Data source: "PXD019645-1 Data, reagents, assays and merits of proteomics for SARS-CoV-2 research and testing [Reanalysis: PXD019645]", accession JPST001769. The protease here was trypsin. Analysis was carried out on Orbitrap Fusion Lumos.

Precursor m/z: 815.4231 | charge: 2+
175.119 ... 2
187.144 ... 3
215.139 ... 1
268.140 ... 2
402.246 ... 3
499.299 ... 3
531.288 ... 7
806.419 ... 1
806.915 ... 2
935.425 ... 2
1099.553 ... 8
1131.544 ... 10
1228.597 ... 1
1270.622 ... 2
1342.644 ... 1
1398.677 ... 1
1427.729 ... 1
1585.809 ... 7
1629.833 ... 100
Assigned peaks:
175.119  y1 +R
402.246  y4 +GGL
531.288  y5 +E
935.425  y9
1131.544  y11 +PV
215.139  b2 +TI
499.299  b4 +QR
1099.553  b10
1228.597  b11 +E
1342.644  b13 +GG
1270.622  y12-17
1398.677  y13-17
187.144  a2
806.419  prec-18^2+
806.915  prec-17^2+
1629.833  prec
Ranked matches:
- TIQRPVTMGDEGGLR | 99%
Chemical formula: C67H116N22O23S | Mass error: +0.7 ppm | Matched intensity: 94% | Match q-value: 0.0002 | Measured neutral mass: 1628.832 Da | Residues whose order the peaks leave open: T1-I2, Q3-R4, P5-V6, T7-D10